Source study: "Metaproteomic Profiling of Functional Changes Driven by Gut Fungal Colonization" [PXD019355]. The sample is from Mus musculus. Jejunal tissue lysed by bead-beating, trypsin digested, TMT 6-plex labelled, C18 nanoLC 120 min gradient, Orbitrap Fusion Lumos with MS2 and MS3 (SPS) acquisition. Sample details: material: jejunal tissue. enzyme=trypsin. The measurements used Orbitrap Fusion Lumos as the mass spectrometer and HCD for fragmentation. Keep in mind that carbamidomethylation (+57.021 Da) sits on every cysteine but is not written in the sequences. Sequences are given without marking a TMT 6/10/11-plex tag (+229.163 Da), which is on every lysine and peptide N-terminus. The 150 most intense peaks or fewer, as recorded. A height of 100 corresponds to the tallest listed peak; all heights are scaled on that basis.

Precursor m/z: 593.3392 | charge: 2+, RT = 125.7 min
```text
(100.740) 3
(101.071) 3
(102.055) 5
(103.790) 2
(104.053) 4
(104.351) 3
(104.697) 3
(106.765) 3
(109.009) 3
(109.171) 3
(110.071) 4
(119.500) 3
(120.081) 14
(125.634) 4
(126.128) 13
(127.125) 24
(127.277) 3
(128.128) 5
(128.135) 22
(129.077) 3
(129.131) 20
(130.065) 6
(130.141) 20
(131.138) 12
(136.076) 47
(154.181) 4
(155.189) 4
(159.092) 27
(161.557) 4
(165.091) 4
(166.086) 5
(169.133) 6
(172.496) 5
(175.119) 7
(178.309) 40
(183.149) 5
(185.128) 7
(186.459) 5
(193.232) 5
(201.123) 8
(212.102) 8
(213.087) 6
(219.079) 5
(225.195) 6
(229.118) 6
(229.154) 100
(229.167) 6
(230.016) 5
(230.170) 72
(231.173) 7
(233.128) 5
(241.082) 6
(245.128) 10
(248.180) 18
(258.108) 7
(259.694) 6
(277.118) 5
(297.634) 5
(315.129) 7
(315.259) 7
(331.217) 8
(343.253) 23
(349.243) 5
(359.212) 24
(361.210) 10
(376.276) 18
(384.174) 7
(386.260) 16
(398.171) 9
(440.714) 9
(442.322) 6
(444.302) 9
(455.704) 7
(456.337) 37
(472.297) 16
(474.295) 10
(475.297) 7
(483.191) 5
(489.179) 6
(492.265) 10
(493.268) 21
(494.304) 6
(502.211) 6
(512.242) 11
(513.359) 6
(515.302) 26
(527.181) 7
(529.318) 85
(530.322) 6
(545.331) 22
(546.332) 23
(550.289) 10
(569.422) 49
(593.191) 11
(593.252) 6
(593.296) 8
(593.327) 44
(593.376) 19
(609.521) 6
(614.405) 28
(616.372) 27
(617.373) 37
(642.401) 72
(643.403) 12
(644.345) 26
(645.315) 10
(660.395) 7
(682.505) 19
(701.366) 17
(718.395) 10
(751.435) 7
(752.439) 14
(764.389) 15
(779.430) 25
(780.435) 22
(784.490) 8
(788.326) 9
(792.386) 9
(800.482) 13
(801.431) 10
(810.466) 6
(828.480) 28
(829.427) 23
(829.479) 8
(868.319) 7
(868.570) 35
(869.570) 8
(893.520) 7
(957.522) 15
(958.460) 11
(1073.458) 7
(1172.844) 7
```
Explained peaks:
y2 +PL: 229.154
b1 +E: 359.212
b2 +L: 472.297
b3 +G: 529.318
b4 +I: 642.401
b5 +W: 828.480
b6 +E: 957.522
b5-H2O: 810.466
a1: 331.217
a2: 444.302
a4: 614.405
a5: 800.482
imm(E): 102.055
imm(W): 159.092
tag ion: 230.170
reporter ion: 126.128
reporter ion: 127.125
reporter ion: 128.128
reporter ion: 128.135
reporter ion: 129.131
reporter ion: 130.141
reporter ion: 131.138
tag ion M+1: 231.173
b3 M+1: 530.322
b4 M+1: 643.403
b5 M+1: 829.479
Hits:
1. ELGIWEPL	95%
Molecular formula: C54[13C]4H89N10[15N]O15 | Mass error: -0.5 ppm | Intensity explained: 36% | Cleavages seen: 6 of 7 | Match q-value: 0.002 | Protein: T-complex protein 1 subunit gamma (Cct3, P80318) | Location: 492-499 | Organism: Mus musculus | Measured neutral mass: 1184.664 Da | Peptide ends: one end was not made by the enzyme